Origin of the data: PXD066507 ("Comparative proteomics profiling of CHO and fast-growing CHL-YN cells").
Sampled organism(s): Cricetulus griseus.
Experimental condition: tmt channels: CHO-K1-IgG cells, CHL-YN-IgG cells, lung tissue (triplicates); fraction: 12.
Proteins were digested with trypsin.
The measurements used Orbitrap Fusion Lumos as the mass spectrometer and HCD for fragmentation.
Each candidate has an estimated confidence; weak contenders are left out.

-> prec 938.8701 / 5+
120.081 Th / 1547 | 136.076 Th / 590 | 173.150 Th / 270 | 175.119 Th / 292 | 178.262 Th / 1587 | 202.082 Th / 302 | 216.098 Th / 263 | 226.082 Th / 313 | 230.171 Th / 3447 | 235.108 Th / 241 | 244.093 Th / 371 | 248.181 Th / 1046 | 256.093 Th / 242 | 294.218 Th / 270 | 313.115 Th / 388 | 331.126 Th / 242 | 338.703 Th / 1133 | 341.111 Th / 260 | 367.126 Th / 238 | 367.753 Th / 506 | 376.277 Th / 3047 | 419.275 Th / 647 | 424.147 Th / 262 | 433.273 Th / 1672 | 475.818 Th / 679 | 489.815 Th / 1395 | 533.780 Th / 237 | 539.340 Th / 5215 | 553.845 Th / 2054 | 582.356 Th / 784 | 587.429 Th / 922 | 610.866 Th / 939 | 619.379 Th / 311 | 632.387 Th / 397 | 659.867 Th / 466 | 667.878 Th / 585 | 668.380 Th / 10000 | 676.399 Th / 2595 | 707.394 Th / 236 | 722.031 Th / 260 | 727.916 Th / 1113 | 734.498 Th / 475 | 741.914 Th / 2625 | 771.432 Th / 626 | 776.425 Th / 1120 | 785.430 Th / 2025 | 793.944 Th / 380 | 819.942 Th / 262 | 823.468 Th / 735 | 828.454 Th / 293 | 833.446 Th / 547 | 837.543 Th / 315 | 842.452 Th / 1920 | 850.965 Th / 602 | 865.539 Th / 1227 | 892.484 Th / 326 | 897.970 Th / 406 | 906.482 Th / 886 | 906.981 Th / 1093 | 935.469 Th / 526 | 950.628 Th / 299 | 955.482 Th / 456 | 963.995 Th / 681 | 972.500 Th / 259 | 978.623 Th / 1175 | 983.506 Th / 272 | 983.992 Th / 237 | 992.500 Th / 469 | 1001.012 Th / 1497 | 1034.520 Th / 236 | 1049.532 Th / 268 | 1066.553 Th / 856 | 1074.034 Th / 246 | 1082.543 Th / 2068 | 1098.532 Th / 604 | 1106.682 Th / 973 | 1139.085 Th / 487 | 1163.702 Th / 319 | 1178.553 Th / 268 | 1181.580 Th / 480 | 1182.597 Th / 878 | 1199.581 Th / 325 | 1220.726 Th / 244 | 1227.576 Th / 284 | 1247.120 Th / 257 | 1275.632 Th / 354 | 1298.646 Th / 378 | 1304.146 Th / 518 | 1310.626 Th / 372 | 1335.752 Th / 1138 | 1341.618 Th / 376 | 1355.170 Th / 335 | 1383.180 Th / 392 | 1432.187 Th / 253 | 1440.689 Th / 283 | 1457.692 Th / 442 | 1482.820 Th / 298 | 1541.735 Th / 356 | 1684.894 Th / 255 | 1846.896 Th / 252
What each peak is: y1 (376.277) | y2 (539.340) | y3 (676.399) | y3++ (338.703) | y4 (823.468) | y6 (1066.553) | y6++ (533.780) | y7 (1181.580) | y8 (1310.626) | y9 (1457.692) | y11++ (972.500) | y12++ (1001.012) | y13++ (1082.543) | y13+++ (722.031) | y14++ (1139.085) | y15++ (1182.597) | y16++ (1247.120) | y17++ (1275.632) | y18++ (1304.146) | y20++ (1383.180) | b1 (587.429) | b1++ (294.218) | b2 (734.498) | b2++ (367.753) | b3 (865.539) | b3++ (433.273) | b4 (978.623) | b4++ (489.815) | b5 (1106.682) | b5++ (553.845) | b6 (1163.702) | b6++ (582.356) | b7 (1220.726) | b7++ (610.866) | b8 (1335.752) | b8++ (668.380) | b9 (1482.820) | b9++ (741.914) | b10++ (785.430) | b11++ (842.452) | b12++ (906.482) | y6-NH3 (1049.532) | y11-NH3++ (963.995) | y12-NH3++ (992.500) | y13-NH3++ (1074.034) | b8-NH3++ (659.867) | b10-H2O++ (776.425) | b11-H2O++ (833.446) | b12-NH3++ (897.970) | b14-NH3++ (983.506) | a3 (837.543) | a4 (950.628) | precursor-NH3^5 (935.469) | int. SN (202.082) | int. GTG (216.098) | int. EN-H2O (226.082) | int. FS (235.108) | int. EN (244.093) | int. GGES (331.126) | int. YGEK(tmt) (707.394) | imm. F (120.081) | imm. Y (136.076) | tag ion (230.171) | b12++ isotope (906.981)
Matches:
1) (tmt)-K(tmt)FMIQGGDFSNQNGTGGESIYGEK(tmt)FEDENFHYK(tmt)	99%
PTMs: a TMT 6/10/11-plex tag on the N-terminus, a TMT 6/10/11-plex tag on K1, a TMT 6/10/11-plex tag on K24 and a TMT 6/10/11-plex tag on K33; Elemental formula: C199[13C]16H317N47[15N]4O64S; Precursor error: -2.5 ppm; Intensity explained: 81%; Bonds covered: 29 of 32; Precursor neutral mass: 4689.314 Da